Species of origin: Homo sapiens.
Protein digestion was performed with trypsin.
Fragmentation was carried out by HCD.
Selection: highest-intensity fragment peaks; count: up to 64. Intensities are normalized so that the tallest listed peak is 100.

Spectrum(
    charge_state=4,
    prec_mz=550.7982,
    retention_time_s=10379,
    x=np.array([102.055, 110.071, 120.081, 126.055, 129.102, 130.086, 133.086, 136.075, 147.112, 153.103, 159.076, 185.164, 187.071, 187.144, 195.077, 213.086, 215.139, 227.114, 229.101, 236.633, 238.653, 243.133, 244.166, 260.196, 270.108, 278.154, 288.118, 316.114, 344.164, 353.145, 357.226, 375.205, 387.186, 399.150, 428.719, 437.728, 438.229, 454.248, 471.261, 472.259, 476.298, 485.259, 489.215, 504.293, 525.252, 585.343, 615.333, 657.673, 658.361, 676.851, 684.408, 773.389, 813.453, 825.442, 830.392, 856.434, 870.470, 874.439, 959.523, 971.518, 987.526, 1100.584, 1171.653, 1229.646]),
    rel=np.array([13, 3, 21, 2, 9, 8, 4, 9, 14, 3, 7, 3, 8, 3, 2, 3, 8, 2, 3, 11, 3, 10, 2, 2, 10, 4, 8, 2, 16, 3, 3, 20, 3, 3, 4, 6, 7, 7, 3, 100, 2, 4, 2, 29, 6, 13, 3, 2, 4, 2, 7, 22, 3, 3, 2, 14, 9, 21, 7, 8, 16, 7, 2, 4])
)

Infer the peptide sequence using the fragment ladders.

The 4+ precursor at m/z 550.7982 corresponds to a neutral mass of 2199.164 Da.

Series: y; read from: C-terminus; start: water plus a proton (19.018):
y1 147.112: +128.094 = K
y2 278.154: +131.042 = M
y3 375.205: +97.051 = P
y4 472.259: +97.054 = P
y5 585.343: +113.084 = L/I
y6 684.408: +99.065 = V
y7 813.453: +129.045 = E
y8 870.470: +57.017 = G
y9 971.518: +101.048 = T
MH+ - last y ion: 1228.65 = a gap, left open

b ladder (N-terminus first), start = proton (1.007):
b? 357.226: +356.219 = a gap, left open
b? 504.293: +147.067 = F
b? 658.361: +154.068 = a gap, perhaps G + P
b? 773.389: +115.028 = D
b? 874.439: +101.050 = T
b? 987.526: +113.087 = L/I
b? 1229.646: +242.120 = a gap, perhaps E + L/I, or K + N, or N + Q

Result: (356.219 Da)F(154.068 Da)DTL(242.120 Da)TGEVLPPMK, incomplete where a mass is shown. Mass does not tell L from I, so L stands for either.

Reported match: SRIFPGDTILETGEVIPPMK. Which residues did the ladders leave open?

356.219 Da is SRI, whose residues add up to 356.217.
154.068 Da is PG, whose residues add up to 154.074.
242.120 Da is LE, whose residues add up to 242.127.
Whole peptide: calculated 2199.161 Da, measured 2199.164.

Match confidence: 99%
Peak assignments: y4 = 472.259; b4 = 504.293; b7 = 773.389; b8 = 874.439; imm(F) = 120.081; y3 = 375.205; b9 = 987.526; b8-H2O = 856.434; y1 = 147.112; imm(E) = 102.055; y5 = 585.343; y4++ = 236.633; int. LE = 243.133; int. PGD = 270.108; y1-H2O = 129.102; y8 = 870.470; int. TI = 215.139; int. ETG = 288.118; int. GE = 187.071; y9 = 971.518; y1-NH3 = 130.086; int. TG = 159.076; y10 = 1100.584; y4-H2O = 454.248; y6 = 684.408; b8++ = 437.728; b8-H2O++ = 428.719; b6 = 658.361; b11 = 1229.646; b9-H2O++ = 485.259; y2 = 278.154; b3 = 357.226; int. GDTI = 387.186; int. PM = 229.101; int. TI-CO = 187.144; y7 = 813.453; b11++ = 615.333; b2-NH3 = 227.114; a4 = 476.298